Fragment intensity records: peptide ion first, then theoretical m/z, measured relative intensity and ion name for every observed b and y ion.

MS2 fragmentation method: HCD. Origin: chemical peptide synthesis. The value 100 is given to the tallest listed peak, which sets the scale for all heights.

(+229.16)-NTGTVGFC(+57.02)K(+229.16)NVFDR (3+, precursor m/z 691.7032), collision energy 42
BEGIN PEAKS
mass_to_charge: 175.1190, relInt: 100, id: y1
mass_to_charge: 290.1459, relInt: 9, id: y2
mass_to_charge: 344.2131, relInt: 31, id: b1
mass_to_charge: 437.2143, relInt: 9, id: y3
mass_to_charge: 445.2608, relInt: 12, id: b2
mass_to_charge: 502.2823, relInt: 18, id: b3
mass_to_charge: 504.2954, relInt: 2, id: y6²⁺
mass_to_charge: 536.2827, relInt: 8, id: y4
mass_to_charge: 584.3107, relInt: 2, id: y7²⁺
mass_to_charge: 603.3300, relInt: 36, id: b4
mass_to_charge: 650.3256, relInt: 10, id: y5
mass_to_charge: 657.8450, relInt: 2, id: y8²⁺
mass_to_charge: 686.3557, relInt: 7, id: y9²⁺
mass_to_charge: 702.3984, relInt: 14, id: b5
mass_to_charge: 712.3920, relInt: 4, id: b9²⁺
mass_to_charge: 735.8899, relInt: 2, id: y10²⁺
mass_to_charge: 759.4199, relInt: 23, id: b6
mass_to_charge: 769.4135, relInt: 10, id: b10²⁺
mass_to_charge: 786.4137, relInt: 3, id: y11²⁺
mass_to_charge: 814.9244, relInt: 3, id: y12²⁺
mass_to_charge: 865.4483, relInt: 3, id: y13²⁺
mass_to_charge: 906.4882, relInt: 9, id: b7
mass_to_charge: 949.9954, relInt: 5, id: b13²⁺
mass_to_charge: 1007.5836, relInt: 2, id: y6
mass_to_charge: 1066.5189, relInt: 2, id: b8
mass_to_charge: 1371.7041, relInt: 3, id: y9
END PEAKS

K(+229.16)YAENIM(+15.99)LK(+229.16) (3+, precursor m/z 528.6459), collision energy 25
BEGIN PEAKS
mass_to_charge: 296.6864, relInt: 3, id: b3²⁺
mass_to_charge: 318.7012, relInt: 27, id: y3²⁺
mass_to_charge: 361.2077, relInt: 6, id: b4²⁺
mass_to_charge: 375.2433, relInt: 25, id: y4²⁺
mass_to_charge: 376.2757, relInt: 68, id: y1
mass_to_charge: 418.2292, relInt: 25, id: b5²⁺
mass_to_charge: 432.2647, relInt: 6, id: y5²⁺
mass_to_charge: 474.7712, relInt: 37, id: b6²⁺
mass_to_charge: 489.3598, relInt: 88, id: y2
mass_to_charge: 496.7860, relInt: 2, id: y6²⁺
mass_to_charge: 521.3285, relInt: 19, id: b2
mass_to_charge: 548.2889, relInt: 19, id: b7²⁺
mass_to_charge: 592.3656, relInt: 24, id: b3
mass_to_charge: 604.8310, relInt: 3, id: b8²⁺
mass_to_charge: 636.3952, relInt: 100, id: y3
mass_to_charge: 721.4082, relInt: 31, id: b4
mass_to_charge: 749.4792, relInt: 10, id: y4
mass_to_charge: 835.4511, relInt: 55, id: b5
mass_to_charge: 863.5222, relInt: 4, id: y5
mass_to_charge: 948.5352, relInt: 16, id: b6
END PEAKS

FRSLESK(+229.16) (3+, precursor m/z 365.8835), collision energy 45
BEGIN PEAKS
mass_to_charge: 152.5920, relInt: 4, id: b2²⁺
mass_to_charge: 304.1768, relInt: 100, id: b2
mass_to_charge: 376.2757, relInt: 81, id: y1
mass_to_charge: 391.2088, relInt: 56, id: b3
mass_to_charge: 463.3078, relInt: 54, id: y2
mass_to_charge: 504.2929, relInt: 6, id: b4
mass_to_charge: 592.3503, relInt: 4, id: y3
END PEAKS

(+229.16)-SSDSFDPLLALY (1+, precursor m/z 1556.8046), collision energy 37
BEGIN PEAKS
mass_to_charge: 317.2022, relInt: 6, id: b1
mass_to_charge: 404.2343, relInt: 3, id: b2
mass_to_charge: 519.2612, relInt: 34, id: b3
mass_to_charge: 606.2932, relInt: 15, id: b4
mass_to_charge: 753.3616, relInt: 12, id: b5
mass_to_charge: 868.3886, relInt: 100, id: b6
mass_to_charge: 965.4413, relInt: 11, id: b7
mass_to_charge: 1078.5254, relInt: 16, id: b8
mass_to_charge: 1191.6095, relInt: 7, id: b9
mass_to_charge: 1262.6466, relInt: 3, id: b10
END PEAKS

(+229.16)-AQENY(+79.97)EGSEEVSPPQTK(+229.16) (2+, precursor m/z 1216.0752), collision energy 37
BEGIN PEAKS
mass_to_charge: 301.2073, relInt: 16, id: b1
mass_to_charge: 376.2757, relInt: 21, id: y1
mass_to_charge: 429.2659, relInt: 18, id: b2
mass_to_charge: 477.3234, relInt: 19, id: y2
mass_to_charge: 558.3085, relInt: 16, id: b3
mass_to_charge: 605.3820, relInt: 7, id: y3
mass_to_charge: 672.3514, relInt: 12, id: b4
mass_to_charge: 702.4348, relInt: 26, id: y4
mass_to_charge: 799.4875, relInt: 100, id: y5
mass_to_charge: 886.5195, relInt: 27, id: y6
mass_to_charge: 915.3811, relInt: 8, id: b5
mass_to_charge: 985.5880, relInt: 5, id: y7
mass_to_charge: 1044.4237, relInt: 10, id: b6
mass_to_charge: 1101.4452, relInt: 4, id: b7
mass_to_charge: 1114.6306, relInt: 3, id: y8
mass_to_charge: 1188.4772, relInt: 2, id: b8
mass_to_charge: 1243.6731, relInt: 1, id: y9
mass_to_charge: 1317.5198, relInt: 4, id: b9
mass_to_charge: 1330.7052, relInt: 1, id: y10
mass_to_charge: 1387.7267, relInt: 3, id: y11
mass_to_charge: 1446.5624, relInt: 11, id: b10
mass_to_charge: 1545.6307, relInt: 5, id: b11
mass_to_charge: 1632.6628, relInt: 3, id: b12
END PEAKS

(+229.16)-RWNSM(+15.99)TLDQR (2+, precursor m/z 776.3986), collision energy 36
BEGIN PEAKS
mass_to_charge: 175.1190, relInt: 11, id: y1
mass_to_charge: 303.1775, relInt: 100, id: y2
mass_to_charge: 386.2713, relInt: 6, id: b1
mass_to_charge: 418.2045, relInt: 1, id: y3
mass_to_charge: 531.2885, relInt: 4, id: y4
mass_to_charge: 625.3135, relInt: 2, id: b8²⁺
mass_to_charge: 632.3362, relInt: 2, id: y5
mass_to_charge: 686.3936, relInt: 2, id: b3
mass_to_charge: 689.3428, relInt: 6, id: b9²⁺
mass_to_charge: 1166.5259, relInt: 1, id: y9
mass_to_charge: 1249.6196, relInt: 9, id: b8
mass_to_charge: 1377.6782, relInt: 1, id: b9
END PEAKS

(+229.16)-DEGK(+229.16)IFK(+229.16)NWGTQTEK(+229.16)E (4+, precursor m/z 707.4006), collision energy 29
BEGIN PEAKS
mass_to_charge: 345.1971, relInt: 65, id: b1
mass_to_charge: 444.7632, relInt: 29, id: b4²⁺
mass_to_charge: 474.2397, relInt: 41, id: b2
mass_to_charge: 501.3052, relInt: 18, id: b5²⁺
mass_to_charge: 502.6480, relInt: 18, id: b7³⁺
mass_to_charge: 505.3183, relInt: 65, id: y2
mass_to_charge: 540.6623, relInt: 53, id: b8³⁺
mass_to_charge: 574.8394, relInt: 18, id: b6²⁺
mass_to_charge: 602.6888, relInt: 59, id: b9³⁺
mass_to_charge: 621.6959, relInt: 88, id: b10³⁺
mass_to_charge: 634.3609, relInt: 59, id: y3
mass_to_charge: 655.3785, relInt: 65, id: b11³⁺
mass_to_charge: 698.0646, relInt: 100, id: b12³⁺
mass_to_charge: 731.7472, relInt: 41, id: b13³⁺
mass_to_charge: 735.4086, relInt: 82, id: y4
mass_to_charge: 766.1138, relInt: 12, id: y13³⁺
mass_to_charge: 774.7614, relInt: 47, id: b14³⁺
mass_to_charge: 785.1210, relInt: 29, id: y14³⁺
mass_to_charge: 810.4899, relInt: 24, id: b8²⁺
mass_to_charge: 828.1351, relInt: 47, id: y15³⁺
mass_to_charge: 839.9619, relInt: 12, id: y10²⁺
mass_to_charge: 863.4672, relInt: 29, id: y5
mass_to_charge: 903.5295, relInt: 12, id: b9²⁺
mass_to_charge: 913.4961, relInt: 24, id: y11²⁺
mass_to_charge: 932.0402, relInt: 18, id: b10²⁺
mass_to_charge: 964.5148, relInt: 29, id: y6
mass_to_charge: 970.0381, relInt: 18, id: y12²⁺
mass_to_charge: 982.5641, relInt: 24, id: b11²⁺
mass_to_charge: 1021.5363, relInt: 35, id: y7
mass_to_charge: 1161.6385, relInt: 12, id: b14²⁺
mass_to_charge: 1321.6586, relInt: 12, id: y9
END PEAKS

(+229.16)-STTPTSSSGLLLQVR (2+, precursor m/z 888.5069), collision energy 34
BEGIN PEAKS
mass_to_charge: 175.1190, relInt: 53, id: y1
mass_to_charge: 274.1874, relInt: 9, id: y2
mass_to_charge: 317.2022, relInt: 43, id: b1
mass_to_charge: 402.2459, relInt: 9, id: y3
mass_to_charge: 418.2499, relInt: 52, id: b2
mass_to_charge: 515.3300, relInt: 10, id: y4
mass_to_charge: 519.2976, relInt: 65, id: b3
mass_to_charge: 628.4141, relInt: 8, id: y5
mass_to_charge: 629.3617, relInt: 1, id: y12²⁺
mass_to_charge: 717.3980, relInt: 13, id: b5
mass_to_charge: 741.4981, relInt: 3, id: y6
mass_to_charge: 798.5196, relInt: 13, id: y7
mass_to_charge: 804.4301, relInt: 10, id: b6
mass_to_charge: 885.5516, relInt: 13, id: y8
mass_to_charge: 891.4621, relInt: 8, id: b7
mass_to_charge: 972.5837, relInt: 15, id: y9
mass_to_charge: 978.4941, relInt: 7, id: b8
mass_to_charge: 1035.5156, relInt: 37, id: b9
mass_to_charge: 1059.6157, relInt: 19, id: y10
mass_to_charge: 1148.5996, relInt: 35, id: b10
mass_to_charge: 1160.6633, relInt: 12, id: y11
mass_to_charge: 1257.7162, relInt: 100, id: y12
mass_to_charge: 1261.6837, relInt: 20, id: b11
mass_to_charge: 1358.7638, relInt: 18, id: y13
mass_to_charge: 1374.7678, relInt: 8, id: b12
mass_to_charge: 1459.8115, relInt: 21, id: y14
mass_to_charge: 1502.8263, relInt: 8, id: b13
mass_to_charge: 1601.8948, relInt: 11, id: b14
END PEAKS

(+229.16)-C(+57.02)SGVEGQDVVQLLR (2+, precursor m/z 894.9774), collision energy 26
BEGIN PEAKS
mass_to_charge: 175.1190, relInt: 50, id: y1
mass_to_charge: 390.2009, relInt: 50, id: b1
mass_to_charge: 727.4825, relInt: 100, id: y6
mass_to_charge: 762.3654, relInt: 50, id: b5
mass_to_charge: 1027.5895, relInt: 50, id: y9
mass_to_charge: 1062.4723, relInt: 100, id: b8
END PEAKS

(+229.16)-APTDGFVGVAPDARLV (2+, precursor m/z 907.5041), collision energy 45
BEGIN PEAKS
mass_to_charge: 231.1703, relInt: 18, id: y2
mass_to_charge: 301.2073, relInt: 55, id: b1
mass_to_charge: 387.2714, relInt: 6, id: y3
mass_to_charge: 398.2601, relInt: 3, id: b2
mass_to_charge: 458.3085, relInt: 100, id: y4
mass_to_charge: 499.3078, relInt: 3, id: b3
mass_to_charge: 614.3347, relInt: 22, id: b4
mass_to_charge: 670.3882, relInt: 5, id: y6
mass_to_charge: 671.3562, relInt: 13, id: b5
mass_to_charge: 741.4254, relInt: 4, id: y7
mass_to_charge: 818.4246, relInt: 12, id: b6
mass_to_charge: 840.4938, relInt: 1, id: y8
mass_to_charge: 897.5153, relInt: 5, id: y9
mass_to_charge: 917.4930, relInt: 3, id: b7
mass_to_charge: 974.5145, relInt: 9, id: b8
mass_to_charge: 996.5837, relInt: 2, id: y10
mass_to_charge: 1073.5829, relInt: 2, id: b9
mass_to_charge: 1200.6736, relInt: 10, id: y12
mass_to_charge: 1513.8009, relInt: 1, id: y15
END PEAKS

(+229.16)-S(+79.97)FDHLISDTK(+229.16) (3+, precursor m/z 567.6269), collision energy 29
BEGIN PEAKS
mass_to_charge: 376.2757, relInt: 18, id: y1
mass_to_charge: 396.7369, relInt: 1, id: y5²⁺
mass_to_charge: 397.1686, relInt: 2, id: b1
mass_to_charge: 398.6651, relInt: 100, id: b4²⁺
mass_to_charge: 453.2789, relInt: 2, id: y6²⁺
mass_to_charge: 455.2071, relInt: 72, id: b5²⁺
mass_to_charge: 477.3234, relInt: 26, id: y2
mass_to_charge: 511.7491, relInt: 18, id: b6²⁺
mass_to_charge: 521.8083, relInt: 3, id: y7²⁺
mass_to_charge: 555.2651, relInt: 5, id: b7²⁺
mass_to_charge: 592.3503, relInt: 21, id: y3
mass_to_charge: 612.7786, relInt: 5, id: b8²⁺
mass_to_charge: 659.2639, relInt: 6, id: b3
mass_to_charge: 679.3824, relInt: 85, id: y4
mass_to_charge: 792.4664, relInt: 41, id: y5
mass_to_charge: 796.3228, relInt: 16, id: b4
mass_to_charge: 905.5505, relInt: 4, id: y6
mass_to_charge: 909.4069, relInt: 3, id: b5
END PEAKS

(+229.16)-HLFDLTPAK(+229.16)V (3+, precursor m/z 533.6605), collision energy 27
BEGIN PEAKS
mass_to_charge: 314.1944, relInt: 4, id: b3²⁺
mass_to_charge: 322.2206, relInt: 89, id: y4²⁺
mass_to_charge: 367.2291, relInt: 4, id: b1
mass_to_charge: 371.7079, relInt: 56, id: b4²⁺
mass_to_charge: 372.7445, relInt: 9, id: y5²⁺
mass_to_charge: 428.2499, relInt: 33, id: b5²⁺
mass_to_charge: 475.3441, relInt: 13, id: y2
mass_to_charge: 478.7738, relInt: 35, id: b6²⁺
mass_to_charge: 480.3132, relInt: 7, id: b2
mass_to_charge: 527.3002, relInt: 3, id: b7²⁺
mass_to_charge: 546.3813, relInt: 11, id: y3
mass_to_charge: 627.3816, relInt: 6, id: b3
mass_to_charge: 643.4340, relInt: 100, id: y4
mass_to_charge: 742.4086, relInt: 19, id: b4
mass_to_charge: 744.4817, relInt: 5, id: y5
mass_to_charge: 855.4926, relInt: 12, id: b5
mass_to_charge: 956.5403, relInt: 17, id: b6
END PEAKS